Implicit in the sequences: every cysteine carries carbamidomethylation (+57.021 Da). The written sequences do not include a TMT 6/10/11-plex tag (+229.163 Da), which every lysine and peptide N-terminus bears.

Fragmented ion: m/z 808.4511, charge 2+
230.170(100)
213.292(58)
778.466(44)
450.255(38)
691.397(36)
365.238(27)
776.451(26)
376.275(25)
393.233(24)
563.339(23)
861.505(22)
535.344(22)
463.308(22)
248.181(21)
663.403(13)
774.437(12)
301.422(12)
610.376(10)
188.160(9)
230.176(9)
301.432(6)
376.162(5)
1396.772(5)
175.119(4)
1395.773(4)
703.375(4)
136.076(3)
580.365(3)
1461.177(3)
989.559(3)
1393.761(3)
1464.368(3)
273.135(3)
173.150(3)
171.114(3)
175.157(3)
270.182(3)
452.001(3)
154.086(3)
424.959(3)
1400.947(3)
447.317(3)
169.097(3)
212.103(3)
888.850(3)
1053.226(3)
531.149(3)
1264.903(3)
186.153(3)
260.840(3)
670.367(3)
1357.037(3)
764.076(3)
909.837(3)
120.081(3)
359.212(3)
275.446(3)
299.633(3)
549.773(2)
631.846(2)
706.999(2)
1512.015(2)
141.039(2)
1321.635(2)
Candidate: YGIQM[Oxidation]PAFSK
Estimated confidence: high
Modified residues: oxidation on M5 | Molecular formula: C69[13C]8H120N14[15N]2O19S | Monoisotopic mass: 1614.8845 Da | Explained intensity: 67% | Cleavages seen: 8 of 9 | Measured neutral mass: 1614.888 Da | Order not shown by the fragments: P6-A7
Fragment annotation: 230.170 -> whole tag, 778.466 -> y5, 450.255 -> b2, 691.397 -> b4, 365.238 -> a1, 776.451 -> p-CH4SO++, 376.275 -> y1, 393.233 -> b1, 563.339 -> b3, 861.505 -> y6-CH4SO, 535.344 -> a3, 463.308 -> y2, 663.403 -> y4-H2O, 774.437 -> b5-CH4SO, 610.376 -> y3, 136.076 -> Y immonium, 989.559 -> y7-CH4SO, 171.114 -> int GI, 169.097 -> int PA, 120.081 -> F immonium

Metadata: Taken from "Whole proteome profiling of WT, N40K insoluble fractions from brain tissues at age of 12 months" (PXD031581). Sample from Mus musculus. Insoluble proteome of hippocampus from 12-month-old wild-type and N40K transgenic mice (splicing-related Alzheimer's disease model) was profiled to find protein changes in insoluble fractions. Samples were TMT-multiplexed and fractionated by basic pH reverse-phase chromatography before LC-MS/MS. Sample details: run type: fraction series; material: hippocampus; time: 12 months of age; extract: RIPA-insoluble fraction (8 M urea, 2% SDS); tmt mix: wild type and N40K transgenic; fraction: 32. The protease used was trypsin. MS/MS on Q Exactive HF, fragmentation by HCD.